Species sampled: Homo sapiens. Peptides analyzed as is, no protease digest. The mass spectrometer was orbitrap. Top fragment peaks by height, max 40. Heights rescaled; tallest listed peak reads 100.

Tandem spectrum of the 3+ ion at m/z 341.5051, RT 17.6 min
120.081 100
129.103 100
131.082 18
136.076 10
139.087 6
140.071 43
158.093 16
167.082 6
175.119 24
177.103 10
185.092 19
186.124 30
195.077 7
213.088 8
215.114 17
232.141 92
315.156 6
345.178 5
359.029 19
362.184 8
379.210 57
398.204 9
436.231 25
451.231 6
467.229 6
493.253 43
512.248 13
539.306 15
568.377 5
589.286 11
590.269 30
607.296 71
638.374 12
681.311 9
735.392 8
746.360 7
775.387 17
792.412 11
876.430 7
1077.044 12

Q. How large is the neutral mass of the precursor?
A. 1021.493 Da; that is (m/z − 1.00728) times 3.

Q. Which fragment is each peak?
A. y1 (175.119), y2 (232.141), y3 (379.210), y4 (436.231), y5 (493.253), y6 (607.296), y7 (735.392), y8 (792.412), y1-NH3 (158.093), y2-NH3 (215.114), y3-NH3 (362.184), y6-NH3 (590.269), y8-NH3 (775.387), y9-NH3 (876.430), b2-H2O (213.088), b4-H2O (398.204), b5-H2O (512.248), internal GK (186.124), Imm-F (120.081)

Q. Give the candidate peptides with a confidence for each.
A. ETGKNGGFGR
Match confidence: 99%

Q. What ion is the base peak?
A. It is Imm-F at m/z 120.081: the immonium ion of phenylalanine.